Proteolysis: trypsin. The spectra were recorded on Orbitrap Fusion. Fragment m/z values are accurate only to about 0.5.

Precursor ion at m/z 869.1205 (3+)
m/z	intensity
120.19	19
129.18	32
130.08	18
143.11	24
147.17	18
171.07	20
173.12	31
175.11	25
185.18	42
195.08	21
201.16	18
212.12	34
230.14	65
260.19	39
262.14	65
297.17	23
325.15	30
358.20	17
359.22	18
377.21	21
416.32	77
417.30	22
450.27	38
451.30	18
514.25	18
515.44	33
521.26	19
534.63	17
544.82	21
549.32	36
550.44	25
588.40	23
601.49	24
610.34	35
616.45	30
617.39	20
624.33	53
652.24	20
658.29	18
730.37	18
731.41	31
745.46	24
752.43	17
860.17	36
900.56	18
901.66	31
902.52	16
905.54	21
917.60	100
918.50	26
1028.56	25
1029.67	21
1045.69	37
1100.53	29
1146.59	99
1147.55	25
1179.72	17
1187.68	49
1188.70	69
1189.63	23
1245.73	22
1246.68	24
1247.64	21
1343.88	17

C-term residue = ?
K, lysine.

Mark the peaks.
120.19 (imm F) | 129.18 (y1-H2O) | 143.11 (b2) | 147.17 (y1) | 212.12 (b3-H2O) | 230.14 (b3) | 260.19 (y2) | 325.15 (b4-H2O) | 359.22 (y3) | 416.32 (y4) | 417.30 (y4 iso1) | 515.44 (y5) | 616.45 (y6) | 624.33 (b12++) | 730.37 (b14++) | 745.46 (y7) | 900.56 (y9-NH3) | 917.60 (y9) | 918.50 (y9 iso1) | 1028.56 (y10-NH3) | 1029.67 (y10-NH3 iso1) | 1045.69 (y10) | 1100.53 (b11) | 1146.59 (y11) | 1147.55 (y11 iso1) | 1179.72 (y22-H2O++) | 1188.70 (y22++) | 1245.73 (y12)

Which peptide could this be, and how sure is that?
AASLGSQQDKNFLVTQGDETVGVLK
Est. probability: 99%

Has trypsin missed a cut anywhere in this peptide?
1 missed: after K10.

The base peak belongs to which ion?
Ion y9 is the peak at m/z 917.60: the last 9 residues (GDETVGVLK), charge 1+.

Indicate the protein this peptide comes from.
Aminotransferase class-III (MSMEG_5211, A0R2R8), residues 42 to 66.

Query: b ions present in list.
b2, b3, b11, b12 and b14.